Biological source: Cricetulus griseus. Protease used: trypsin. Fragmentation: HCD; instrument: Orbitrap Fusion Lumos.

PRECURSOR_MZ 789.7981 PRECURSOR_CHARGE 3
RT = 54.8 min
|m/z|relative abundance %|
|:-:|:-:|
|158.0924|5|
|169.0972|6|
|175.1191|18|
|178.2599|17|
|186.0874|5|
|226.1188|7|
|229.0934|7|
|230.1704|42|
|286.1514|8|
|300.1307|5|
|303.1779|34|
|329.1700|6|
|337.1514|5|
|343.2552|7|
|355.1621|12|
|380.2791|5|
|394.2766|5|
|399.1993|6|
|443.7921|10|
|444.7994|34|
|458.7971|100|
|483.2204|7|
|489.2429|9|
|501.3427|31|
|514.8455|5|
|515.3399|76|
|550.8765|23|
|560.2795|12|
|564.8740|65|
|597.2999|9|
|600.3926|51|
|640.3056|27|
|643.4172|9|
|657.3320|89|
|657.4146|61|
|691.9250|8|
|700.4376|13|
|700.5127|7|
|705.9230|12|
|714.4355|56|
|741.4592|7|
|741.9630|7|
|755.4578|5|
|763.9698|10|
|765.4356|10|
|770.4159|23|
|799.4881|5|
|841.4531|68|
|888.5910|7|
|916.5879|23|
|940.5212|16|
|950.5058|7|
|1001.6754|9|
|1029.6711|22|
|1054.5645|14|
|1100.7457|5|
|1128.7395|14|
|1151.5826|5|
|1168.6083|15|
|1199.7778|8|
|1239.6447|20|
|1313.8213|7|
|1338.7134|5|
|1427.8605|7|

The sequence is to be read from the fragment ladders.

The precursor ion at m/z 789.7981 carries charge 3+, so its neutral mass is 2366.372 Da.

Take water plus a proton (19.018) as the start and read the y series from the C-terminus:
y1 175.1191: +156.1013 = R
y2 303.1779: +128.0588 = Q
y(n) 489.2429: +186.0650 = a mass that would fit W, or A + D, or E + G
y(n) 560.2795: +71.0366 = A
y(n) 657.3320: +97.0525 = P
y(n) 770.4159: +113.0839 = L/I
y(n) 841.4531: +71.0372 = A
y(n) 940.5212: +99.0681 = V
y(n) 1054.5645: +114.0433 = N
y(n) 1168.6083: +114.0438 = N
y(n) 1239.6447: +71.0364 = A
y(n) 1338.7134: +99.0687 = V
Beyond the last y ion, up to the whole peptide (MH+): 1028.67 = a gap, not read here

The b-ion series, read from the N-terminus, with a start of 1.007 (one proton):
b1 343.2552: +342.2479 = L/I with the terminal +229.16
b2 700.5127: +357.2575 = K(+229.16)
b4 916.5879: +216.0752 = a mass that would fit D + T, or E + S
b5 1029.6711: +113.0832 = L/I
b6 1128.7395: +99.0684 = V
b7 1199.7778: +71.0383 = A
b8 1313.8213: +114.0435 = N
b9 1427.8605: +114.0392 = N

Partial sequence: (tmt)-LK(tmt)<gap 216.0752>LVANNVALPA<gap 186.0650>QR. L stands for leucine or isoleucine, which have the same mass.

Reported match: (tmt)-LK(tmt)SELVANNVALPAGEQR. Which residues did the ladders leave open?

Gap 216.0752 -> SE (216.075)
Gap 186.0650 -> GE (186.064)
Peptide mass: 2366.369 Da (calculated).

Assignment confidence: 99%
Annotation:
  158.0924 y1-NH3+
  169.0972 int PA
  175.1191 y1+
  186.0874 int AN
  226.1188 int PAG
  229.0934 int NN
  230.1704 tag ion
  286.1514 y2-NH3+
  300.1307 int ANN
  303.1779 y2+
  329.1700 y6++
  343.2552 b1+
  355.1621 int PAGE
  394.2766 b3++
  399.1993 int VANN
  458.7971 b4++
  483.2204 int PAGEQ
  489.2429 y4+
  515.3399 b5++
  560.2795 y5+
  564.8740 b6++
  600.3926 b7++
  640.3056 y6-NH3+
  657.3320 y6+
  657.4146 b8++
  700.5127 b2+
  705.9230 b9-NH3++
  714.4355 b9++
  755.4578 b10-NH3++
  763.9698 b10++
  770.4159 y7+
  799.4881 b11++
  841.4531 y8+
  888.5910 a4+
  916.5879 b4+
  940.5212 y9+
  1001.6754 a5+
  1029.6711 b5+
  1054.5645 y10+
  1100.7457 a6+
  1128.7395 b6+
  1151.5826 y11-NH3+
  1168.6083 y11+
  1199.7778 b7+
  1239.6447 y12+
  1313.8213 b8+
  1338.7134 y13+
  1427.8605 b9+